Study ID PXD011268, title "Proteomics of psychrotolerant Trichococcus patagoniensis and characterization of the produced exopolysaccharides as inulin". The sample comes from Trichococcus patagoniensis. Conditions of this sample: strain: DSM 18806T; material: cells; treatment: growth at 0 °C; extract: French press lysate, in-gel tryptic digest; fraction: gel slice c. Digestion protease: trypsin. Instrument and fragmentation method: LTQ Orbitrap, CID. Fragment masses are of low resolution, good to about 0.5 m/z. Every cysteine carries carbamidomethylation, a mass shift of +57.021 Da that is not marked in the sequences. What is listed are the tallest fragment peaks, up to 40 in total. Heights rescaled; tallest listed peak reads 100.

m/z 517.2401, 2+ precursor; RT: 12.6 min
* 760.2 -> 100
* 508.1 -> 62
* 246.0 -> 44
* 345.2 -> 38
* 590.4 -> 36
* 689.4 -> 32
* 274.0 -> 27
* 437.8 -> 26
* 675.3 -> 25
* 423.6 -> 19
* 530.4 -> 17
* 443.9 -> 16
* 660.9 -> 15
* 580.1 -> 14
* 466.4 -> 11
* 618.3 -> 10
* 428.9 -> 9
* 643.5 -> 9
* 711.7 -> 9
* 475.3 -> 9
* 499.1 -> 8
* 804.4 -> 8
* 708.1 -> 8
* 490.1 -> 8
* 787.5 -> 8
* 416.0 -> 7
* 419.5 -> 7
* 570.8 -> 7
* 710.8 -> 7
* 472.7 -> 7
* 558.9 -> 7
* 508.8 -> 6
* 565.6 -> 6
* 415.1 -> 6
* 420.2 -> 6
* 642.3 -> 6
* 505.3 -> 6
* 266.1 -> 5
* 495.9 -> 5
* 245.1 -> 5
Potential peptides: {"CIAVDENGR": "95%"}
Chemical formula: C40H68N14O16S | Precursor error: -0.2 ppm | Share of listed intensity explained: 53% | Bond coverage: 4 of 8 | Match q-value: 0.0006 | Protein match: Phosphoglucosamine mutase (glmM, A0A2T5INY0) | Neutral mass: 1032.466 Da | Order not fixed by the main ion series: C1-I2, E6-R9
Ions assigned: a2 at 246.0; b2 at 274.0; b3 at 345.2; y4 at 475.3; prec-18(2+) at 508.1; y5 at 590.4; y6 at 689.4; y7 at 760.2